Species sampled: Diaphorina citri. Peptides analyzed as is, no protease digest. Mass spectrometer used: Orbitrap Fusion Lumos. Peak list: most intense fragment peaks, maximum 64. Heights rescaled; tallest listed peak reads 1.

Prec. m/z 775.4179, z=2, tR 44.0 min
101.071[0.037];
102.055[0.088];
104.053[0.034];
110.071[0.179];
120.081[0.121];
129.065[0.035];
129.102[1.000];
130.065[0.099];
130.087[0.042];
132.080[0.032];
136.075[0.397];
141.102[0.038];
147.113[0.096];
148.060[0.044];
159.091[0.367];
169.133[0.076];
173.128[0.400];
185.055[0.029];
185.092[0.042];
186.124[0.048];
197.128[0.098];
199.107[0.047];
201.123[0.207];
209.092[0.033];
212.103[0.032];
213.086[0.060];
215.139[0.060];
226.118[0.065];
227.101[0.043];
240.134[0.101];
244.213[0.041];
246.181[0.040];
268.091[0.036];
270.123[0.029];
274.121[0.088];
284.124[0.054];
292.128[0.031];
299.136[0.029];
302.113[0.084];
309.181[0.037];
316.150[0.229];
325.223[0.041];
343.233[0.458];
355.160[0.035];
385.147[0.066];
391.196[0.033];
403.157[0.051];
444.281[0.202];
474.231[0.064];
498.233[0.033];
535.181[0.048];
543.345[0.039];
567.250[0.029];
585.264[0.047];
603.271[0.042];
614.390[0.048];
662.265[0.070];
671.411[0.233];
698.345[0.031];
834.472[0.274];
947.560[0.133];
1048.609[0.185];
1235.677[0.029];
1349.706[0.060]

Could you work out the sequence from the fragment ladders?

Taking the precursor at m/z 775.4179 with its charge of 2+, we get a neutral mass of 1548.821 Da.

Take water plus a proton (19.018) as the start and read the y series from the C-terminus:
y1 147.113: +128.095 = K
y2 246.181: +99.068 = V
y3 343.233: +97.052 = P
y4 444.281: +101.048 = T
y5 543.345: +99.064 = V
y6 614.390: +71.045 = A
y7 671.411: +57.021 = G
y8 834.472: +163.061 = Y
y9 947.560: +113.088 = L/I
y10 1048.609: +101.049 = T
y12 1349.706: +301.097 = maybe D + W; order not shown
The whole peptide (MH+) lies 200.12 above the last y ion, matching maybe L/I + S, or T + V; order not shown

The b series is read from the N-terminus and starts from a proton (1.007):
b2 201.123: +200.116 = maybe L/I + S, or T + V; order not shown
b3 316.150: +115.027 = D
b5 603.271: +287.121 = maybe T + W; order not shown

The complement of y 1048.609 lies 186.08 from b 316.150: W

Reading, N- to C-terminus: (200.116 Da)DWTLYGAVTPVK (unresolved stretches are given as masses). Each L may be isoleucine.

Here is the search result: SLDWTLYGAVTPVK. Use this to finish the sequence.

SL accounts for the 200.116 gap (calc. 200.116).
The whole peptide comes to 1548.819 Da, against 1548.821 measured.

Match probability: 99%
Peak identities:
m/z 101.071: GA-CO internal
m/z 129.065: GA internal
m/z 129.102: y1-H2O
m/z 130.087: y1-NH3
m/z 136.075: imm. Y
m/z 147.113: y1
m/z 159.091: imm. W
m/z 169.133: PV-CO internal
m/z 173.128: a2
m/z 197.128: PV internal
m/z 199.107: TP internal
m/z 201.123: b2
m/z 215.139: TL internal
m/z 246.181: y2
m/z 292.128: YGA internal
m/z 302.113: DW internal
m/z 316.150: b3
m/z 325.223: y3-H2O
m/z 343.233: y3
m/z 385.147: DWT-H2O internal
m/z 391.196: YGAV internal
m/z 403.157: DWT internal
m/z 444.281: y4
m/z 543.345: y5
m/z 585.264: b5-H2O
m/z 603.271: b5
m/z 614.390: y6
m/z 671.411: y7
m/z 698.345: b6-H2O
m/z 834.472: y8
m/z 947.560: y9
m/z 1048.609: y10
m/z 1349.706: y12